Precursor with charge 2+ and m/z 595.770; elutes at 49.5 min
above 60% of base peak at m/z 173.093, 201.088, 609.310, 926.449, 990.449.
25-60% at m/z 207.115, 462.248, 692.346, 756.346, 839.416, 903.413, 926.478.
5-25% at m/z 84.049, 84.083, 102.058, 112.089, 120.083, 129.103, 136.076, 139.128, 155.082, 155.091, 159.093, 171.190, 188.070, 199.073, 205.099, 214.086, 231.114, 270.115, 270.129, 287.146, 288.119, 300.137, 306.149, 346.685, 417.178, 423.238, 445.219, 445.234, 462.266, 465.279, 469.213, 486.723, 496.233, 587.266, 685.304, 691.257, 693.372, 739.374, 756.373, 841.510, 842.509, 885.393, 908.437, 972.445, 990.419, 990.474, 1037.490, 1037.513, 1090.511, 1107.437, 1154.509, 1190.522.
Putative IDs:
* AESFM[Oxidation]FRTW (99%)
Monoisotopic mass: 1189.5226 Da | Matched intensity: 55% | Bonds covered: 7 of 8 | Protein: S-methyl-5'-thioadenosine phosphorylase (MTAP, Q13126) | Protein positions: 181-189 | Protein's organism: Homo sapiens | Neutral mass: 1189.525 Da | Order taken from the database: A1-E2
Peak labels:
mz,ion
120.083,imm(F)
159.093,imm(W)
173.093,a2
201.088,b2
205.099,y1
288.119,b3
306.149,y2
417.178,b4-H2O
445.219,y3-NH3
462.248,y3
486.723,y7-H2O 2+
587.266,precursor-NH3 2+
609.310,y4
756.346,y5
839.416,y6-CH4SO
885.393,b7
903.413,y6
926.449,y7-CH4SO
972.445,y7-H2O
990.449,y7

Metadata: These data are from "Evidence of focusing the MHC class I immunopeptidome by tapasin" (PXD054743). The sample derives from Homo sapiens. The study asks whether the peptide-editing chaperone tapasin focuses the MHC class I peptide repertoire toward high-affinity ligands. MHC class I peptides were eluted from 721.220 cells engineered to express tapasin and one of three closely related allomorphs: HLA-B*44:02 (tapasin dependent), HLA-B*44:05 (tapasin independent) or HLA-B*44:05 W147A (tapasin dependent). The peptides of each line were fractionated into pools and analysed by mass spectrometry. Sample conditions: strain: LCL 721.220; material: B-lymphoblast cell line; genotype: HLA-B*44:02 with tapasin; extract: MHC class I immunoaffinity purified peptides, acid eluted; fraction: 1. No digest: the peptides were measured without adding a protease. Spectra from TripleTOF 5600.